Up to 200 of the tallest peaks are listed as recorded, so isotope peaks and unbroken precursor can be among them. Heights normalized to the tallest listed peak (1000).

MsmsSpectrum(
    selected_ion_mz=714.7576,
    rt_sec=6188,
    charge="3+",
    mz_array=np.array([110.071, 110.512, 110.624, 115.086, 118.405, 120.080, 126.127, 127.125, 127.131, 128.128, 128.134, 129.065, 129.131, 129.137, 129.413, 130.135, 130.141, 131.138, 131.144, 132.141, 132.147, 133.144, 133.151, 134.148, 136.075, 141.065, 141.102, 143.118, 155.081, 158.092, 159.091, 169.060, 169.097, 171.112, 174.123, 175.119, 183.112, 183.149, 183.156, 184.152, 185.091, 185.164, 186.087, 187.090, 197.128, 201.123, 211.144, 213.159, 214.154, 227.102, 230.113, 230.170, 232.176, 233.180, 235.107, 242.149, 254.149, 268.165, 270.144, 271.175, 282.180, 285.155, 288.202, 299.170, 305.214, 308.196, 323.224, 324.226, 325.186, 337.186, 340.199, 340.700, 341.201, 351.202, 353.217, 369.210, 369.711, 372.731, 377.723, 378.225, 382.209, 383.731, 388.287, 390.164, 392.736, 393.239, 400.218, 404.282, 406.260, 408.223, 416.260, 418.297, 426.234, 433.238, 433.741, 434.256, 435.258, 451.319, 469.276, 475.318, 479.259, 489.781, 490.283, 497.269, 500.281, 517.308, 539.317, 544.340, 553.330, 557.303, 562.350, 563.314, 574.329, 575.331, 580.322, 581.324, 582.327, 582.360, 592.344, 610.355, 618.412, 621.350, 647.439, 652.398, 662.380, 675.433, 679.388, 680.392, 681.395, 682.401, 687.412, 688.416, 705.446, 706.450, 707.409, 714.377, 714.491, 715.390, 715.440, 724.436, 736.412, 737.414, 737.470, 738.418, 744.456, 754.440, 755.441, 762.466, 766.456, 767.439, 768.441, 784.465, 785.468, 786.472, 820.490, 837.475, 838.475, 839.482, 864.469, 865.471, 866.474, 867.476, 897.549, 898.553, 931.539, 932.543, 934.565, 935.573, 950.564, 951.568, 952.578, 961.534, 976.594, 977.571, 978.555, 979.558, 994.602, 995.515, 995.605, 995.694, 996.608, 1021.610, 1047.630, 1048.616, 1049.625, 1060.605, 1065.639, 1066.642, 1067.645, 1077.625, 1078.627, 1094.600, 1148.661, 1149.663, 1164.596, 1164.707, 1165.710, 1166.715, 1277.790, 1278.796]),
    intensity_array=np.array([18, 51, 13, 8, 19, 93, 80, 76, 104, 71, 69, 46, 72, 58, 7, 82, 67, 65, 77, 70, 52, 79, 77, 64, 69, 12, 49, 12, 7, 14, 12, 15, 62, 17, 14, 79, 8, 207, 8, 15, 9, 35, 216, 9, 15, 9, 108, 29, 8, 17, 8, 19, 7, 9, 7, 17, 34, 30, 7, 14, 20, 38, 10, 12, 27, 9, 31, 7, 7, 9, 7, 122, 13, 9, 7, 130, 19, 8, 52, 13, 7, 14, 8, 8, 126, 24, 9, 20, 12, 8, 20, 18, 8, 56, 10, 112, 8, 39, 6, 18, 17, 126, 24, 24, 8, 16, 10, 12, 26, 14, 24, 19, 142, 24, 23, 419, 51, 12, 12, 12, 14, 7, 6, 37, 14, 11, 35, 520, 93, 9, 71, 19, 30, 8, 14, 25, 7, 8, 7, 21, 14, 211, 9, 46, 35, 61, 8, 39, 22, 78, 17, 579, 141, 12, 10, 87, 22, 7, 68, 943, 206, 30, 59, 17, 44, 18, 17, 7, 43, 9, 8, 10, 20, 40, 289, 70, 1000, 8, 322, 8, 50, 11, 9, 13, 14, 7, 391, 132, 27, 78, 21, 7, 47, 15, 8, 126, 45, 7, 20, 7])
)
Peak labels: Imm-F 120.08, reporter ion 126.13, reporter ion 127.13, reporter ion 127.13, reporter ion 128.13, reporter ion 128.13, int GA 129.07, reporter ion 129.13, reporter ion 129.14, reporter ion 130.14, reporter ion 130.14, reporter ion 131.14, reporter ion 131.14, reporter ion 132.14, reporter ion 132.15, reporter ion 133.14, reporter ion 133.15, reporter ion 134.15, int AP-CO 141.10, int VA-CO 143.12, y1-NH3 158.09, int AP 169.10, int VA 171.11, y1 175.12, int PL-CO 183.15, int PL-CO iso1 184.15, int LV-CO 185.16, int GQ 186.09, int GQ iso1 187.09, int PL 211.14, int LV 213.16, int QL-CO 214.15, int TGA 230.11, int QL 242.15, int VAP 268.17, y2-NH3 271.18, int APL 282.18, int VGQ 285.16, y2 288.20, int GQL 299.17, cleaved tag 305.21, int PLP 308.20, int LPL 324.23, int PLGT 369.21, y8-H2O++ 383.73, y8++ 392.74, y8++ iso1 393.24, a1 406.26, y4 416.26, int PLGTG 426.23, b1 434.26, b1 iso1 435.26, int PLGTGA 497.27, y5-NH3 500.28, y5 517.31, a2 553.33, y6-NH3 557.30, b2-H2O 563.31, y6 574.33, y6 iso1 575.33, b2 581.32, b2 iso1 582.33, a3 652.40, b3-H2O 662.38, b3 680.39, b3 iso1 681.40, b3 iso2 682.40, y7 687.41, y7 iso1 688.42, b4 737.41, b4 iso1 738.42, y8-H2O 766.46, y8-NH3 767.44, y8-NH3 iso1 768.44, y8 784.47, y8 iso1 785.47, y8 iso2 786.47, a5 837.48, a5 iso1 838.48, a5 iso2 839.48, b5 865.47, b5 iso1 866.47, b5 iso2 867.48, y9 897.55, y9 iso1 898.55, a6 950.56, a6 iso1 951.57, a6 iso2 952.58, b6-NH3 961.53, y10-H2O 976.59, y10-NH3 977.57, b6 978.56, b6 iso1 979.56, y10 994.60, y10 iso1 995.61, y10 iso2 996.61, y11-H2O 1047.63, y11-NH3 1048.62, a7 1049.63, b7-NH3 1060.61, y11 1065.64, y11 iso1 1066.64, y11 iso2 1067.65, b7 1077.63, b7 iso1 1078.63, b8 1148.66, b8 iso1 1149.66, y12 1164.71, y12 iso1 1165.71, y12 iso2 1166.72, y13 1277.79, y13 iso1 1278.80
Suggested sequence: [TMTpro]-EFVGQLVAPLPLGTGALR
How sure: 99%
Calculated monoisotopic mass: 2141.2533 Da
Precursor error: -1.1 ppm
Share of listed intensity explained: 85%
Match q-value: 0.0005
Protein: von Willebrand factor A domain-containing protein 1 (VWA1, Q6PCB0)
Measured neutral mass: 2141.251 Da

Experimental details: Material from Homo sapiens was analysed. Digestion was done with trypsin. Mass spectrometer Orbitrap Exploris 480, fragmentation HCD.